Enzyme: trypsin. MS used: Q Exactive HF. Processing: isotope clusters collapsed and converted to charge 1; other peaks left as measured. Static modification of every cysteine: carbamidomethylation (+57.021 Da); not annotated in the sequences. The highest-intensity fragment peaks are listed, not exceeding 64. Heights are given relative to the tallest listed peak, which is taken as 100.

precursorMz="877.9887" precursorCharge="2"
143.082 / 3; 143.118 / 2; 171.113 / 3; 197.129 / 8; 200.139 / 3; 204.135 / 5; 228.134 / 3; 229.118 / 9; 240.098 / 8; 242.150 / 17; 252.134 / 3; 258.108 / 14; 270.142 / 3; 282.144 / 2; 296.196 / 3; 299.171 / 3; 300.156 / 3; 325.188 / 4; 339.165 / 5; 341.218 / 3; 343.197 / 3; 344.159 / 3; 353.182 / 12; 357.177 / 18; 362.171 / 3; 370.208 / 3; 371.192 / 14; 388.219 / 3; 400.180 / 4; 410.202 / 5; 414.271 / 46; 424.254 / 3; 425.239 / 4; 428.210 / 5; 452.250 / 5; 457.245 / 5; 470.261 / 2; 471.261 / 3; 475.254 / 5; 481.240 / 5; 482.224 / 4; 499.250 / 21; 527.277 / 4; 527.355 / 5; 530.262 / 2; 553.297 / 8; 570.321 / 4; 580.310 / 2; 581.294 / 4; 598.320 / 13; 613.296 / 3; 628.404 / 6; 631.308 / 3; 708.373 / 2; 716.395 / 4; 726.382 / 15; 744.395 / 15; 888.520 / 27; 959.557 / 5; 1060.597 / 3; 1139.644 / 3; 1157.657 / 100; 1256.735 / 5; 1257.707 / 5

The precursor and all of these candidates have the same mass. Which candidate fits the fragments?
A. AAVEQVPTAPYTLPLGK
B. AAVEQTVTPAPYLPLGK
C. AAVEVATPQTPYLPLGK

Answer: A
Matches among the b and y ions: 14 for A, 8 for B and 8 for C.

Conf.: 99%
What each peak is:
143.08  b2
143.12  int. AV-CO
171.11  int. AV
197.13  int. VP
200.14  int. QV-CO
204.14  y2
228.13  int. QV
229.12  int. VE
240.10  int. EQ-H2O
242.15  b3
258.11  int. EQ
282.14  int. AVE-H2O
300.16  int. AVE
325.19  int. QVP
339.17  int. VEQ-H2O
343.20  a4
344.16  int. PYT-H2O
353.18  b4-H2O
357.18  int. VEQ
362.17  int. PYT
371.19  b4
414.27  y4
475.25  int. PYTL
481.24  b5-H2O
482.22  b5-NH3
499.25  b5
527.36  y5
530.26  int. PTAPY
570.32  y11-H2O²⁺
580.31  b6-H2O
581.29  b6-NH3
598.32  b6
628.40  y6
631.31  int. PTAPYT
888.52  y8
959.56  y9
1060.60  y10
1139.64  y11-H2O
1157.66  y11
1256.74  y12